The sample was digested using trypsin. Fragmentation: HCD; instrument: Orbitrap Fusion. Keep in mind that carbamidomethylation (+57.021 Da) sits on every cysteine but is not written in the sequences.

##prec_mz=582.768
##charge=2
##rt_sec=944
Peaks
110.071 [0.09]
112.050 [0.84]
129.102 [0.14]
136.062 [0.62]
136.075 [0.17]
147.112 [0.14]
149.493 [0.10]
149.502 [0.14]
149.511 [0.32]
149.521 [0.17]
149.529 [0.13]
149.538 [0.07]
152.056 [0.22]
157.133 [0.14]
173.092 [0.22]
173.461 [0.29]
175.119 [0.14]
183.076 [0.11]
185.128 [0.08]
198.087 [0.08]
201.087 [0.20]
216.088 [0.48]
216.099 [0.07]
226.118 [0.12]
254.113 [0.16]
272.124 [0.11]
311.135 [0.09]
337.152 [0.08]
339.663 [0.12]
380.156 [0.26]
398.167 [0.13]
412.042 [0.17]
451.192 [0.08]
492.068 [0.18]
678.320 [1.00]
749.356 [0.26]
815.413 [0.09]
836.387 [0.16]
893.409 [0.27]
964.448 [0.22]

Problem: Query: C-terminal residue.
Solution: R, arginine.

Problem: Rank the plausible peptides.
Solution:
1) EAAGSAPSFGDR | confident, 99%

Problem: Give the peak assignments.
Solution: 175.119 is y1 | 678.320 is y6 | 339.663 is y6++ | 749.356 is y7 | 836.387 is y8 | 893.409 is y9 | 964.448 is y10 | 201.087 is b2 | 272.124 is b3 | 183.076 is b2-H2O | 254.113 is b3-H2O | 311.135 is b4-H2O | 398.167 is b5-H2O | 173.092 is a2 | 198.087 is internal AGS-H2O | 216.099 is internal AGS

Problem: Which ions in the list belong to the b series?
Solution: b2 and b3.

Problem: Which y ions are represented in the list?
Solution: y1, y6, y7, y8, y9 and y10.